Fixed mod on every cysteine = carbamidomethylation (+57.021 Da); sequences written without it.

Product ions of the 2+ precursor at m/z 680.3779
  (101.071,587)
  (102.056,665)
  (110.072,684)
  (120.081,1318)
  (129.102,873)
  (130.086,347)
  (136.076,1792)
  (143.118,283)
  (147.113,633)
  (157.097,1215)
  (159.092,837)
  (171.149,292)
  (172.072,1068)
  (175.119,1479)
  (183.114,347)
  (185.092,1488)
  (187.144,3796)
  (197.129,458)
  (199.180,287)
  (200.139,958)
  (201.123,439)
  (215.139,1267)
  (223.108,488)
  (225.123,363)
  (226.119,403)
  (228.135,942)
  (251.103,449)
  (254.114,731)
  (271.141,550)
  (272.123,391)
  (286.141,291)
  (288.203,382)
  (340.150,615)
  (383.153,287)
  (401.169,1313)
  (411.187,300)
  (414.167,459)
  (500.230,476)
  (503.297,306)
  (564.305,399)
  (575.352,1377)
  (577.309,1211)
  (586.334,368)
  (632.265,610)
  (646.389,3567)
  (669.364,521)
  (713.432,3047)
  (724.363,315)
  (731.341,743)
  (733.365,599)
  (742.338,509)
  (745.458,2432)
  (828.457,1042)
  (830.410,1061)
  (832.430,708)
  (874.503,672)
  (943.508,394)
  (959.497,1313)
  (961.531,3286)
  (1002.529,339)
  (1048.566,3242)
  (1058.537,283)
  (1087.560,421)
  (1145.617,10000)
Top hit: TLPSSEVASTVLR (confident)
Elemental formula: C58H102N16O21; Cleavages seen: 9 of 12; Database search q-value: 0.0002; Residues the ladder does not order: T1-L2, S9-V11
Fragment matches: 1145.617 [y11], 187.144 [a2], 646.389 [y6], 961.531 [y9], 1048.566 [y10], 745.458 [y7], 185.092 [internal PS], 175.119 [y1], 575.352 [y5], 401.169 [internal PSSE], 215.139 [b2], 157.097 [internal PS-CO], 254.114 [internal PSS-H2O], 874.503 [y8], 102.056 [imm(E)], 197.129 [b2-H2O], 201.123 [internal TV], 564.305 [y11-H2O++], 272.123 [internal PSS], 288.203 [y2], 183.114 [internal TV-H2O]

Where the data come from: The sample is from Trypanosoma brucei. Sample details: material: cells; time: bloodstream form. The proteins had been digested by trypsin. For these measurements the instrument was Q Exactive. Fragments with a clear isotope pattern were recalculated as singly charged ions.